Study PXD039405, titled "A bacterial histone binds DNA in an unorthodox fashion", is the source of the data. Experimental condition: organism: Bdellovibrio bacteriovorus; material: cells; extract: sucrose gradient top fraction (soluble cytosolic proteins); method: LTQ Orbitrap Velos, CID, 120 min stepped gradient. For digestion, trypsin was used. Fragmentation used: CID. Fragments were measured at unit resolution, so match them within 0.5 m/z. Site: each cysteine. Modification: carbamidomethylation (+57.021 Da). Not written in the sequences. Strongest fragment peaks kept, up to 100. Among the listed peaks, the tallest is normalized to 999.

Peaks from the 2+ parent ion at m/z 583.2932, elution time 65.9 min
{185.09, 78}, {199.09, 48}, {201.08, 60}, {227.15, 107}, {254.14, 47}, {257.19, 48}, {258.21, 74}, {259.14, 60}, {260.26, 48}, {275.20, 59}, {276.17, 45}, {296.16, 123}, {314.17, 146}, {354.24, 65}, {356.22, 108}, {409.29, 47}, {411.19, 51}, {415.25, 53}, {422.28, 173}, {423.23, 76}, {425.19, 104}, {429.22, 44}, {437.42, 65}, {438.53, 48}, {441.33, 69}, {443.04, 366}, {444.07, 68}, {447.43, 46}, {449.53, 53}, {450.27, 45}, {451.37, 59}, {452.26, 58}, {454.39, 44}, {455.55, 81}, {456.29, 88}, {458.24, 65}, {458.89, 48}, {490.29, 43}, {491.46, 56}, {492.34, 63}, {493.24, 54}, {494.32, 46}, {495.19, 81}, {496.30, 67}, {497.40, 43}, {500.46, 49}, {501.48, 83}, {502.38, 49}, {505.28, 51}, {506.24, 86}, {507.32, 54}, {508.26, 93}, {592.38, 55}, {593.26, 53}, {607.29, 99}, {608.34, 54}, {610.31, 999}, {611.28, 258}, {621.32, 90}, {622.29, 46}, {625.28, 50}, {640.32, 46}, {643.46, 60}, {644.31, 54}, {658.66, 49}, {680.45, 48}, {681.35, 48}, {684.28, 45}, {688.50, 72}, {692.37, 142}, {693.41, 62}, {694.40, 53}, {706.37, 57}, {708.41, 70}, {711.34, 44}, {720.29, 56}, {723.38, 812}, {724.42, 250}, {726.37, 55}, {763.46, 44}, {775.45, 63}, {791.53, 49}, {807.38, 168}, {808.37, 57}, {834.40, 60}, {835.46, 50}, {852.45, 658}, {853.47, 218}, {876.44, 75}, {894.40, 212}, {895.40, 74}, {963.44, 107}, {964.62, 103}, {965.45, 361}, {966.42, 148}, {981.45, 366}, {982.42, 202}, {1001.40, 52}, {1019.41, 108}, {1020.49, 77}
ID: VTASDAM[Oxidation]DVIK
Estimated confidence: highly likely, 90%
Lower-ranked matches: SPEELSTFQK, less likely, 5%
More than one peptide fits the precursor and some of the fragments.
PTMs: oxidation on M7
Intensity explained: 17%
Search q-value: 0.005
Protein: Aldehyde dehydrogenase (B9G79_15495, A0A1Z3NBP2)
Fragment assignments (first sequence): b2 (201.08) | b3-H2O (254.14) | y4-H2O or b5-H2O (456.29) | y5 (621.32) | y5 isotope (622.29) | y6 (692.37) | y6 isotope (693.41) | y7 (807.38) | y7 isotope (808.37) | y8-H2O (876.44) | y8 (894.40) | y8 isotope (895.40) | y9 (965.45) | y9 isotope (966.42) | b10-H2O (1001.40) | b10 (1019.41) | b10 isotope (1020.49)